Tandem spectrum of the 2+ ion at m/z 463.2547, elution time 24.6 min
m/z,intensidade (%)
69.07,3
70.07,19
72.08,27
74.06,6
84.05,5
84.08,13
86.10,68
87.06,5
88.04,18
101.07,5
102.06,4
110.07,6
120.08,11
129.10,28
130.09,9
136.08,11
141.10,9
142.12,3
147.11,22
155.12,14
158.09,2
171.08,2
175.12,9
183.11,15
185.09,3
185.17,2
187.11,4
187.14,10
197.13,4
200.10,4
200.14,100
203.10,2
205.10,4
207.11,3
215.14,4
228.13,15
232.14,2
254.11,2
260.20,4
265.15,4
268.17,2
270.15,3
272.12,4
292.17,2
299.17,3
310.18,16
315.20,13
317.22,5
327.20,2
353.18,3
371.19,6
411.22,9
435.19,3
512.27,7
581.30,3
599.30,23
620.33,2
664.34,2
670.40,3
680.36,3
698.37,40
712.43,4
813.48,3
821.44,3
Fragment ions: 147.11 (y1), 310.18 (y2), 411.22 (y3), 512.27 (y4), 599.30 (y5), 698.37 (y6), 228.13 (b2), 327.20 (b3), 129.10 (y1-H2O), 130.09 (y1-NH3), 292.17 (y2-H2O), 680.36 (y6-H2O), 87.06 (a1), 200.14 (a2), 185.09 (internal-TT-H2O), 187.11 (internal-VS), 203.10 (internal-TT), 72.08 (Imm-V), 74.06 (Imm-T), 84.08 (Imm-K-NH3), 86.10 (Imm-L/I), 136.08 (Imm-Y)
Best match: NIVSTTYK
Assignment confidence: 99%
Modifications: none | Theoretical neutral mass: 924.4916 Da | Intensity explained: 64% | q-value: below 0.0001 | Stretches of unproven order: N1-I2

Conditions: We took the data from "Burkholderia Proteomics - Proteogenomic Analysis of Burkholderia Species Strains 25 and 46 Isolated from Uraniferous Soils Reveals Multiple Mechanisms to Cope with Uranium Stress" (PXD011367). This sample is of Burkholderia sp. H5.7(2011) origin. Recorded for this sample: strain: SRS-46; genome: SAMN08567954; material: cells; treatment: untreated (no uranium); dose: 0 µM uranium; time: 1 day; medium: 4 M medium with 0.04% yeast extract. The protein sample was treated with trypsin for digestion. The measurements were made on Q Exactive.